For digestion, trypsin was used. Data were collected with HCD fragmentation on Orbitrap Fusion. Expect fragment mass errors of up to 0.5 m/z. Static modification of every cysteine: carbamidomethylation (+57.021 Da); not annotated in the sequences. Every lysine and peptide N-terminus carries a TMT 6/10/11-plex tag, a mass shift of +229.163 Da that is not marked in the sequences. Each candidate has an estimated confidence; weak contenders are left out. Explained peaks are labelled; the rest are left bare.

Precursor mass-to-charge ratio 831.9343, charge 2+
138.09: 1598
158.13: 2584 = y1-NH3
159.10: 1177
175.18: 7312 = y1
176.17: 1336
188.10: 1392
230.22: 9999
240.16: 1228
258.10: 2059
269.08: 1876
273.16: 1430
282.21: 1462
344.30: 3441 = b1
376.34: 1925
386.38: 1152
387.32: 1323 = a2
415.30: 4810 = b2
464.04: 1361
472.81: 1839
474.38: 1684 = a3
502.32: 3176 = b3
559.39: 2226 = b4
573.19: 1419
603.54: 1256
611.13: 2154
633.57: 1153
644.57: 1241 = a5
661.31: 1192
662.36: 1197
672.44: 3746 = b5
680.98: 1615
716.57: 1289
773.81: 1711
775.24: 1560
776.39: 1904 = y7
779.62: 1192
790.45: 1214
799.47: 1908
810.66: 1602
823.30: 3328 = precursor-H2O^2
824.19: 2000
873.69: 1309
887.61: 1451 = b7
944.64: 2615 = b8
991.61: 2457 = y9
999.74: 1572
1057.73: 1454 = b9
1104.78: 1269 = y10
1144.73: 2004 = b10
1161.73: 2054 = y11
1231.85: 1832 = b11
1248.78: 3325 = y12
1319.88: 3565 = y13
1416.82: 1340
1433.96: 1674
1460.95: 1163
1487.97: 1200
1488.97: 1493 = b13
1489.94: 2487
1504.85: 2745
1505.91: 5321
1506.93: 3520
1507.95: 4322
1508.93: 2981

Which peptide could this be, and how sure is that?
- NASGLTNGLSSQER [0.99]

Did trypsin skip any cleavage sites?
There are none.

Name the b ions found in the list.
b1, b2, b3, b4, b5, b7, b8, b9, b10, b11 and b13.

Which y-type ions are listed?
y1, y7, y9, y10, y11, y12 and y13.